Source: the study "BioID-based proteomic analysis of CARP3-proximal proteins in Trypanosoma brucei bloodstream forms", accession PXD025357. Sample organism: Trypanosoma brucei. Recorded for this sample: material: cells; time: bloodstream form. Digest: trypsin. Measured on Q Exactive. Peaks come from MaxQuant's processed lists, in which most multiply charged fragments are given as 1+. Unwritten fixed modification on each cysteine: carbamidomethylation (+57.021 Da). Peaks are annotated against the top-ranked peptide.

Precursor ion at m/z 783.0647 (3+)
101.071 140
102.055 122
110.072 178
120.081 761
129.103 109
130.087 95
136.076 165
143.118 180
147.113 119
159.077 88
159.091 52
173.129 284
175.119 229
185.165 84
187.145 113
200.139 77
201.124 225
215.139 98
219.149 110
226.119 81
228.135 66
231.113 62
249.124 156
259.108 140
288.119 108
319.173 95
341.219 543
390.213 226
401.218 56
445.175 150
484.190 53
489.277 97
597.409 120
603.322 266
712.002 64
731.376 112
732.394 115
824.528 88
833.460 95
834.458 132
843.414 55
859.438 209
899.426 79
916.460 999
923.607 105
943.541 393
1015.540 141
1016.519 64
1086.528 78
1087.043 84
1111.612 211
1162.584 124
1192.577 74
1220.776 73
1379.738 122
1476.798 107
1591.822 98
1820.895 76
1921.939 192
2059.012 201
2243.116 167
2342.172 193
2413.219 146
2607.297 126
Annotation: 175.12 = y1 +R, 319.17 = y3 +GS, 390.21 = y4 +A, 489.28 = y5 +V, 603.32 = y6 +N, 731.38 = y7 +Q, 859.44 = y8 +Q, 916.46 = y9 +G, 1015.54 = y10 +V, 1162.58 = y11 +F, 159.08 = b2 +GT, 1086.53 = b10, 899.43 = y9-NH3, 228.14 = int(VAG), 341.22 = int(LNI), 101.07 = immonium Q, 120.08 = immonium F
Top candidate: GTDLNICQIAVFVGQQNVAGSR
Confidence: 99%
Not ruled out: none
Modified residues: only the fixed ones
Cleavages seen: 12 of 21
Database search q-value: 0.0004
Neutral mass: 2346.172 Da